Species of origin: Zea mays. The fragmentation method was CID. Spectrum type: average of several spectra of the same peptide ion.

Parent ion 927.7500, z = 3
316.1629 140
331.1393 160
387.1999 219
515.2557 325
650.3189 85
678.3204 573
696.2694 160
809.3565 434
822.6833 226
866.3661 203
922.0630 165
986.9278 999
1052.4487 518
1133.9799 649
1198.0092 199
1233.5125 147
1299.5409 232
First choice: AIMAQYMPLDNQGEVPNHTHDEDR - tentative, 60%
Marked peaks:
* 986.9278 = y(17)++
* 1052.4487 = y(18)++
* 1133.9799 = y(19)++
* 1198.0092 = y(20)++
* 1233.5125 = y(21)++
* 822.6833 = y(21)+++
* 866.3661 = y(22)+++
* 316.1629 = b(3)
* 387.1999 = b(4)
* 515.2557 = b(5)
* 678.3204 = b(6)
* 809.3565 = b(7)
* 650.3189 = a(6)
* 922.0630 = parent-NH3+++
* 331.1393 = internal-MAQ